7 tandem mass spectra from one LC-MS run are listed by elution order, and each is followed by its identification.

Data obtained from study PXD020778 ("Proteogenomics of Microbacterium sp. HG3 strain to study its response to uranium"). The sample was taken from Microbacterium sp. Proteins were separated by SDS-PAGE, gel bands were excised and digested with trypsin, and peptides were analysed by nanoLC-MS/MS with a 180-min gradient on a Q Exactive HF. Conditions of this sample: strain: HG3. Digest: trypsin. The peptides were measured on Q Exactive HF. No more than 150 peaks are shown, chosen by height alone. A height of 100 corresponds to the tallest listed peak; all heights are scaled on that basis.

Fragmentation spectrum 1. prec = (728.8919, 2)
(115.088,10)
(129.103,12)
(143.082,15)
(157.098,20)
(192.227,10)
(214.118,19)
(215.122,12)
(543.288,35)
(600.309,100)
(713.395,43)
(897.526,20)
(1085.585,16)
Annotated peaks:
- 600.31: y7
- 713.40: y8
- 543.29: y6
- 157.10: b2
- 897.53: y10
- 1085.59: y12
- 129.10: a2
Proposed peptides: {"VGAGSTSALIGPNGAGK": 0.90}
Calculated monoisotopic mass: 1455.7682 Da
Backbone bonds with an ion: 6 of 16

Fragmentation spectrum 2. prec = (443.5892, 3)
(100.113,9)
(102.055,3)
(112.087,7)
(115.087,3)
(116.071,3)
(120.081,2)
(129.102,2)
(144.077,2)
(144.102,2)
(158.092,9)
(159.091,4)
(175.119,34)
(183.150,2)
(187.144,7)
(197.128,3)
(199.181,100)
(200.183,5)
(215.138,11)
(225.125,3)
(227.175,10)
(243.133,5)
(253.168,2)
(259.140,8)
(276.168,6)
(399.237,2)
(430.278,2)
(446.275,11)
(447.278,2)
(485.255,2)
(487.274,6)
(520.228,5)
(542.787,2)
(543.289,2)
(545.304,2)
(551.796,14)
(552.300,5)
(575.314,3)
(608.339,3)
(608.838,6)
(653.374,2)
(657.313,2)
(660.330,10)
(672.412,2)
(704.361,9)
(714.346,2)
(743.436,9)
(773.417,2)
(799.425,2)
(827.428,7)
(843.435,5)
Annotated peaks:
- 199.18: a2
- 175.12: y1
- 551.80: y9++
- 215.14: int(LT)
- 446.28: y4
- 227.18: b2
- 158.09: y1-NH3
- 704.36: y6
- 259.14: y2-NH3
- 187.14: int(LT-CO)
- 112.09: imm(R-NH3)
- 487.27: y8++
- 276.17: y2
- 243.13: int(IE)
- 200.18: a2 13C
- 552.30: y9++ 13C
- 843.44: y7-NH3
- 197.13: int(LT-H2O)
- 575.31: y5
- 102.06: imm(E)
- 608.34: y10++
- 225.13: int(IE-H2O)
- 542.79: y9-H2O++
- 399.24: int(ELR)
- 543.29: y9-H2O++ 13C
- 447.28: y4 13C
Proposed peptides: {"LIELREEGLTR": 0.99}
Calculated monoisotopic mass: 1327.7460 Da
Backbone bonds with an ion: 8 of 10

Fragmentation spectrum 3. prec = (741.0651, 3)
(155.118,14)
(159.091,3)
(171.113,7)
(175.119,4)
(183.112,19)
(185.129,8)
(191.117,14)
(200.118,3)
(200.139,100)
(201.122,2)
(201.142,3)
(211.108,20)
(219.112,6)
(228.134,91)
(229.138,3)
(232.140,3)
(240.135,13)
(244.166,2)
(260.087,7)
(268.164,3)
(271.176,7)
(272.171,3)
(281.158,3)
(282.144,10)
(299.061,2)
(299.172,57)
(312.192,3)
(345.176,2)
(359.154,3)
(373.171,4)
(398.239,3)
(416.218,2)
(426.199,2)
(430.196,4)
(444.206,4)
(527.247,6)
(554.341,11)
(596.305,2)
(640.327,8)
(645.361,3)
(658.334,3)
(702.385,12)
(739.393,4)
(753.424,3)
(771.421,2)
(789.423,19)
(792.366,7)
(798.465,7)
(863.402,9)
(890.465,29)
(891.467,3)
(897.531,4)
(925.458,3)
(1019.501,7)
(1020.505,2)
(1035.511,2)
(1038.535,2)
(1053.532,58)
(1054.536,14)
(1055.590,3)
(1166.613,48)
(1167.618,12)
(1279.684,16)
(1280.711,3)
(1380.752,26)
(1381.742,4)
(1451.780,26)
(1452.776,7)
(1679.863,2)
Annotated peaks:
- 200.14: a2
- 228.13: b2
- 1053.53: y10
- 299.17: b3
- 1166.61: y11
- 890.47: y9
- 1380.75: y13
- 1451.78: y14
- 211.11: b2-NH3
- 789.42: y8
- 1279.68: y12
- 1054.54: y10 13C
- 702.39: y7
- 1167.62: y11 13C
- 282.14: b3-NH3
- 185.13: int(LA)
- 171.11: int(AV)
- 260.09: int(GSD)
- 1452.78: y14 13C
- 271.18: a3
- 373.17: int(GSDI)
- 229.14: b2 13C
- 359.15: int(VGSD)
- 281.16: b3-H2O
- 1055.59: b11
- 201.14: a2 13C
- 645.36: y6
- 891.47: y9 13C
- 398.24: b4
- 925.46: b10-NH3
- 1035.51: y10-H2O
- 244.17: y2
- 771.42: y8-H2O
- 1679.86: y16
- 1038.54: b11-NH3
Proposed peptides: {"NLAVGSDIATLIYTSGSTGRPK": 0.99}
Calculated monoisotopic mass: 2220.1750 Da
Backbone bonds with an ion: 14 of 21
Likely also present: RIAAAAPFVSAFGVATEC[+57.0215]GIGR (3+, m/z 741.06): y1 175.12, y2 232.14, b6 554.34, y7 792.37, b8 798.47, y8 863.40, b9 897.53

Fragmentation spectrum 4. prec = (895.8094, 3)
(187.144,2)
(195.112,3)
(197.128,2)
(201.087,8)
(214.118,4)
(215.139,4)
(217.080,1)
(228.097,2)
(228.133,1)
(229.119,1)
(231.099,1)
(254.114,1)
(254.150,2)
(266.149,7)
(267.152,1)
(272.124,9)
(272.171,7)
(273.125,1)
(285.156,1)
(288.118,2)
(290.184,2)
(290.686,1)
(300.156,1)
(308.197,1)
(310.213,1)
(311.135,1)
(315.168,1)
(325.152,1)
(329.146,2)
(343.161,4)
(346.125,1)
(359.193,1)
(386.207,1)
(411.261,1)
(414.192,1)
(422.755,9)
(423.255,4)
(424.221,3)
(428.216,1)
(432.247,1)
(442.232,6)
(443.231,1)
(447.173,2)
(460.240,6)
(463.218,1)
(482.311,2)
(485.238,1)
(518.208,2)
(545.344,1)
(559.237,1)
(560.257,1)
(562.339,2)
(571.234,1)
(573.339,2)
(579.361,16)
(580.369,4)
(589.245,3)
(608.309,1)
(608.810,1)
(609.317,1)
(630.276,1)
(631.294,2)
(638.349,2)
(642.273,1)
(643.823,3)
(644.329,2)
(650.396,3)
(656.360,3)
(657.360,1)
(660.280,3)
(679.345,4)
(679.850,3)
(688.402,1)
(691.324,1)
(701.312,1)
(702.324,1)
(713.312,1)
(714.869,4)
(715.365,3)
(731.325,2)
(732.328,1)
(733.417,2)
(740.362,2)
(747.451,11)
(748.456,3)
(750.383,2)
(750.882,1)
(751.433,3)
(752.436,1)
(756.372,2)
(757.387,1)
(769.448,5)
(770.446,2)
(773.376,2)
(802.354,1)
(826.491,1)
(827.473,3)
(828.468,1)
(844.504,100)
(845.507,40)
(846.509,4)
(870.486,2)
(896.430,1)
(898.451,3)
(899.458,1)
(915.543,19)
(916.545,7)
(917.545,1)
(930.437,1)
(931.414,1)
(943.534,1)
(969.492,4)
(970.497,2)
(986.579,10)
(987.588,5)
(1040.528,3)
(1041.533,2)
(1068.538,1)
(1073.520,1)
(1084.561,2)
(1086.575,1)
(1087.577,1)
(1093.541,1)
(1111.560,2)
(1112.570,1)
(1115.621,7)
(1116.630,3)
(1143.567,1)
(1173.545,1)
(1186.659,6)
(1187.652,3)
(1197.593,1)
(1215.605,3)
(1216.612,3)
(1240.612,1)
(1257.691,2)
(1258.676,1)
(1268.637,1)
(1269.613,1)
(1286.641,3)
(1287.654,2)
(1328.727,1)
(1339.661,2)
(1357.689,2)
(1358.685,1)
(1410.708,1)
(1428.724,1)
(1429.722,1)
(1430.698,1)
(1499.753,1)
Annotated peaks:
- 844.50: y8
- 845.51: y8 13C
- 915.54: y9
- 579.36: y5
- 747.45: y7
- 986.58: y10
- 422.76: y8++
- 272.12: int(EAA)
- 201.09: int(EA)
- 1115.62: y11
- 916.55: y9 13C
- 266.15: int(APP)
- 272.17: y2
- 460.24: b5
- 1186.66: y12
- 442.23: b5-H2O
- 769.45: b8
- 987.59: y10 13C
- 343.16: int(GSTP)
- 846.51: y8 13C2
- 215.14: b2
- 214.12: int(AAA)
- 580.37: y5 13C
- 423.26: y8++ 13C
- 656.36: b7
- 827.47: y8-NH3
- 1116.63: y11 13C
- 748.46: y7 13C
- 650.40: y6
- 195.11: int(PP)
- 751.43: b8-H2O
- 1187.65: y12 13C
- 1215.61: b12
- 1286.64: b13
- 1216.61: b12 13C
- 197.13: b2-H2O
- 254.15: b3-H2O
- 870.49: b9
- 638.35: b7-H2O
- 187.14: a2
- 290.18: y5++
- 573.34: int(PPAPPL)
- 1257.69: y13
- 482.31: y4
- 447.17: int(TSEE)
- 770.45: b8 13C
- 1287.65: b13 13C
- 1357.69: b14
- 562.34: y5-NH3
- 359.19: b4
- 1328.73: y14
- 1358.69: b14 13C
- 308.20: int(PPL)
- 310.21: int(PVI)
- 411.26: int(TPVI)
- 1410.71: b15-H2O
- 1268.64: b13-H2O
- 1428.72: b15
- 432.25: a5
- 1197.59: b12-H2O
- 657.36: b7 13C
- 1086.58: b11
- 1087.58: b11 13C
- 752.44: b8-H2O 13C
- 1499.75: b16
- 285.16: int(AAAA)
- 346.13: int(SEE)
- 290.69: y5++ 13C
- 273.13: int(EAA) 13C
- 217.08: int(SE)
- 254.11: int(EAA-H2O)
- 917.55: y9 13C2
- 267.15: int(APP) 13C
Proposed peptides: {"LTGSTPVITSEEAAAAAEAAPPAPPLPR": 0.90, "LTGSTPVISTEEAAAAAEAAPPAPPLPR": 0.10}
The evidence is split between these peptides.
Calculated monoisotopic mass: 2684.4021 Da
Backbone bonds with an ion: 21 of 27

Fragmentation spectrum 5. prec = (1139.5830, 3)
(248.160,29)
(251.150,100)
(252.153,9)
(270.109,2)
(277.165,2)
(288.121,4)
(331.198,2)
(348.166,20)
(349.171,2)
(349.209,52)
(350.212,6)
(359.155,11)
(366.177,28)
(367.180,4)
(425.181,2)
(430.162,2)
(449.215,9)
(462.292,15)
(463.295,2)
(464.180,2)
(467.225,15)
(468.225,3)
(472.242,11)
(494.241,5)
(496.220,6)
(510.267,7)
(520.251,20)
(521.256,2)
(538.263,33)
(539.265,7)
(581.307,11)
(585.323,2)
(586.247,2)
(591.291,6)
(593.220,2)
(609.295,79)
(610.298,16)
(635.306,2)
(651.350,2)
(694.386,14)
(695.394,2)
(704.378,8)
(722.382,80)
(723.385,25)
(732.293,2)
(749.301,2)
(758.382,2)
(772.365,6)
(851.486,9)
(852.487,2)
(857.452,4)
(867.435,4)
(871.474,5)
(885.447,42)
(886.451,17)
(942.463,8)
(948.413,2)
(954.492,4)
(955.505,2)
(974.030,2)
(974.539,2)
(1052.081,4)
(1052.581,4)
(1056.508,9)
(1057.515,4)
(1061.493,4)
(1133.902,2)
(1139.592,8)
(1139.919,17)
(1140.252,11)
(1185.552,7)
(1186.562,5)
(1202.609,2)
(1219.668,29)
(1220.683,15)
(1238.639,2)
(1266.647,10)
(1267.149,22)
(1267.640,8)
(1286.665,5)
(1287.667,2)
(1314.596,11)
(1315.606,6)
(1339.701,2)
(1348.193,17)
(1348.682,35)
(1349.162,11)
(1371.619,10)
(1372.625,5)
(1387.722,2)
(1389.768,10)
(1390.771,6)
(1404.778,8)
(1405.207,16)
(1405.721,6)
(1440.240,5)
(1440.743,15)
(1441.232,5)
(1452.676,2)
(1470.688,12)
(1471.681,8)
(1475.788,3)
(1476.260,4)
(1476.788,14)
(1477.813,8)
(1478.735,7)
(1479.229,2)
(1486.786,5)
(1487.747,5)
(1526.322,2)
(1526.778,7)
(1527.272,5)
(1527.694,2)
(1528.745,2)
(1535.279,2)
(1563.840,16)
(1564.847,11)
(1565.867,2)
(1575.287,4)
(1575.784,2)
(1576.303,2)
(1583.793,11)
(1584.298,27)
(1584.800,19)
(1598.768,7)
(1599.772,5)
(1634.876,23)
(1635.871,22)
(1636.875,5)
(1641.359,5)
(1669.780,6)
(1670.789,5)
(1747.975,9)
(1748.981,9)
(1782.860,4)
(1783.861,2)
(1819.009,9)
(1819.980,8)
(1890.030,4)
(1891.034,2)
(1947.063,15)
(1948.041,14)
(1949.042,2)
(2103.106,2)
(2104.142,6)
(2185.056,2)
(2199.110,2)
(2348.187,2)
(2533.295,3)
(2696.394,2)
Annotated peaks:
- 251.15: b2
- 722.38: b7
- 609.30: b6
- 349.21: y3
- 885.45: b8
- 538.26: b5
- 248.16: y2
- 1219.67: y10
- 366.18: b3
- 1584.30: y31++ 13C
- 723.39: b7 13C
- 1634.88: y15
- 1267.15: y25++ 13C
- 1635.87: y15 13C
- 520.25: b5-H2O
- 348.17: b3-H2O
- 1584.80: y31++ 13C2
- 1348.19: y26++
- 886.45: b8 13C
- 610.30: b6 13C
- 1563.84: y14
- 1947.06: y19
- 462.29: y4
- 467.23: b4
- 1440.74: y28++ 13C
- 694.39: a7
- 1476.79: y13
- 1470.69: b14
- 359.16: int(DTAA)
- 1564.85: y14 13C
- 581.31: a6
- 1583.79: y31++
- 1314.60: b12
- 1389.77: y12
- 1266.65: y25++
- 1371.62: b13
- 1056.51: b10
- 851.49: y7
- 1747.98: y16
- 1819.01: y17
- 1748.98: y16 13C
- 252.15: b2 13C
- 449.22: b4-H2O
- 1471.68: b14 13C
- 704.38: b7-H2O
- 942.46: b9
- 1267.64: y25++ 13C2
- 1185.55: b11
- 539.27: b5 13C
- 510.27: a5
- 350.21: y3 13C
- 1315.61: b12 13C
- 591.29: b6-H2O
- 1669.78: b17
- 1390.77: y12 13C
- 1636.88: y15 13C2
- 1372.63: b13 13C
- 1186.56: b11 13C
- 1670.79: b17 13C
- 1440.24: y28++
- 1441.23: y28++ 13C2
- 1890.03: y18
- 367.18: b3 13C
- 867.44: b8-H2O
- 1057.52: b10 13C
- 1575.29: y31-NH3++
- 1782.86: b18
- 857.45: a8
- 288.12: int(DTA)
- 1052.08: y21++
- 1052.58: y21++ 13C
- 468.23: b4 13C
- 974.03: y19++
- 521.26: b5-H2O 13C
- 464.18: int(YGNE)
- 1783.86: b18 13C
- 758.38: int(PRDELF)
- 331.20: y3-H2O
- 1891.03: y18 13C
- 1133.90: precursor-NH3+++
- 270.11: int(DTA-H2O)
- 349.17: b3-H2O 13C
- 1575.78: y31-NH3++ 13C
- 1452.68: b14-H2O
- 463.30: y4 13C
- 1527.69: b15
- 852.49: y7 13C
- 695.39: a7 13C
- 974.54: y19++ 13C
Proposed peptides: {"HIDTAAIYGNEEGVGAAIASSGIPRDELFITTK": 0.99}
Calculated monoisotopic mass: 3415.7260 Da
Backbone bonds with an ion: 25 of 32

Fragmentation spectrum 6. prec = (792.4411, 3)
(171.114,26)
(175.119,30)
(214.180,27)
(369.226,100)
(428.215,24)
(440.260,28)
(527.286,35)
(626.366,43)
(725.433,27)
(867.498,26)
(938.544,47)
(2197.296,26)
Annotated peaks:
- 369.23: y3
- 938.54: y10
- 626.37: y6
- 527.29: y5
- 175.12: y1
- 440.26: y4
- 725.43: y7
- 171.11: b2
- 867.50: y9
- 428.22: b5
Proposed peptides: {"AVADAAGLLPSSVDAVAAAVVSAPPR": 0.90}
Calculated monoisotopic mass: 2374.2856 Da
Backbone bonds with an ion: 10 of 25

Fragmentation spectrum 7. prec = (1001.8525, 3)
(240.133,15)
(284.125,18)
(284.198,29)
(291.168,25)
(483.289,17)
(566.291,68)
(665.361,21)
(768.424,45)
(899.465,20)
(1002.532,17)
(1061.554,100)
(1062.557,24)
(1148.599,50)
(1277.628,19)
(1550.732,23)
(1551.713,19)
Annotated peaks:
- 1061.55: y10
- 566.29: y5
- 1148.60: y11
- 768.42: b9
- 284.20: b3
- 291.17: y3
- 1062.56: y10 13C
- 1550.73: y15
- 665.36: y6
- 899.47: b10
- 1277.63: y12
- 284.13: int(PGE)
- 483.29: b6
Proposed peptides: {"ALVAGADAVMLGSLLAGTDESPGEIVFQSGK": 0.90}
Calculated monoisotopic mass: 3002.5271 Da
Backbone bonds with an ion: 11 of 30
Protein: IMP dehydrogenase (guaB, A0ACD4B9H0)